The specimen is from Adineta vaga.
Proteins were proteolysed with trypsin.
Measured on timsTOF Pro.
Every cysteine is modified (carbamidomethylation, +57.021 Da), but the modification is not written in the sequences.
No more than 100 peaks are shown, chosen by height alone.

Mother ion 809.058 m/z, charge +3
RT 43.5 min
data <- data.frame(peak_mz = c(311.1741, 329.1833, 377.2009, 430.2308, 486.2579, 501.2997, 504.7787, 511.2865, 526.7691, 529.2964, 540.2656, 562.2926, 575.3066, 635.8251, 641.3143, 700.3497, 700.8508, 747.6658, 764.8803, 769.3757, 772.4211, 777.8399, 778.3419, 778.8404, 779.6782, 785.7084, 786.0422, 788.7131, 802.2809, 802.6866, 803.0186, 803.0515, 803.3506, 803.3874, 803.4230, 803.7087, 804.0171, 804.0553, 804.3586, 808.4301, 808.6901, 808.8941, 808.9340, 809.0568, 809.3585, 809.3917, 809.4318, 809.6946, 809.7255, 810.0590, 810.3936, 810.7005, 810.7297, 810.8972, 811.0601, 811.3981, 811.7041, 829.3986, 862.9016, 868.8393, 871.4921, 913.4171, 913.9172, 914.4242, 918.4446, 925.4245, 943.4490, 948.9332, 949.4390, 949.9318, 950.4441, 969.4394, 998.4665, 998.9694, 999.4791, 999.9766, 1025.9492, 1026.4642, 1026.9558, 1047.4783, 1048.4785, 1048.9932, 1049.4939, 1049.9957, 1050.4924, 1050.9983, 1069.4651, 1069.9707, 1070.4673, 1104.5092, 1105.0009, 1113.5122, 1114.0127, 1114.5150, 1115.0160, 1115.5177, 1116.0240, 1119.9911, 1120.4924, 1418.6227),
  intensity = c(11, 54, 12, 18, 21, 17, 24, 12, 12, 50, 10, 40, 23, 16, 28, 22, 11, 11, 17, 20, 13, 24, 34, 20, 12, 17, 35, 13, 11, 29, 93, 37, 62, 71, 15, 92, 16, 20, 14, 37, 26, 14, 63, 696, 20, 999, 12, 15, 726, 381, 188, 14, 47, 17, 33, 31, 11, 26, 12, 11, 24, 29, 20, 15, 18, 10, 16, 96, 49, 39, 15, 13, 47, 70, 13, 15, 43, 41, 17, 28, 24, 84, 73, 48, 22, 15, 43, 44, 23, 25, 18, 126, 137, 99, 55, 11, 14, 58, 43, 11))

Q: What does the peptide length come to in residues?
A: 21 residues long.

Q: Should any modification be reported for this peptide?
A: None to report.

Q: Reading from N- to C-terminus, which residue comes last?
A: Lysine [K].

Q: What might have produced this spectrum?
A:
* AKETVATAVHDFEQEQTYTEK [firm]

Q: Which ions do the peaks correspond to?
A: b3-H2O 311.17, b3 329.18, y3 377.20, b4 430.23, b10++ 504.78, b5-H2O 511.29, b5 529.30, y4 540.27, b11++ 562.29, b12++ 635.83, y5 641.31, b13++ 700.35, b13++ isotope 700.85, y6 769.38, b8 772.42, y12++ 777.84, y12++ isotope 778.34, y12++ 2nd isotope 778.84, parent-H2O+++ 803.05, parent-NH3+++ 803.39, parent+++ 809.06, parent+++ isotope 809.39, parent+++ 2nd isotope 809.73, parent+++ 3rd isotope 810.06, y14++ 862.90, b9 871.49, y15++ 913.42, y15++ isotope 913.92, y15++ 2nd isotope 914.42, b17++ 943.45, y16++ 948.93, y16++ isotope 949.44, y17++ 998.47, y17++ isotope 998.97, y17++ 2nd isotope 999.48, y17++ 3rd isotope 999.98, y8 1026.46, y18++ 1048.99, y18++ isotope 1049.49, y18++ 2nd isotope 1050.00, y18++ 3rd isotope 1050.49, y19-H2O++ 1104.51, y19++ 1113.51, y19++ isotope 1114.01, y19++ 2nd isotope 1114.52, y19++ 3rd isotope 1115.02

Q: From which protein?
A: DJ-1/PfpI domain-containing protein (EDS130_LOCUS36144, A0A815U454, Adineta ricciae), residues 42 to 62.

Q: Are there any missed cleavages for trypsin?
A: Missed cleavage count: 1; located after K2.

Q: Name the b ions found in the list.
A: b3, b4, b5, b8, b9, b10, b11, b12, b13 and b17.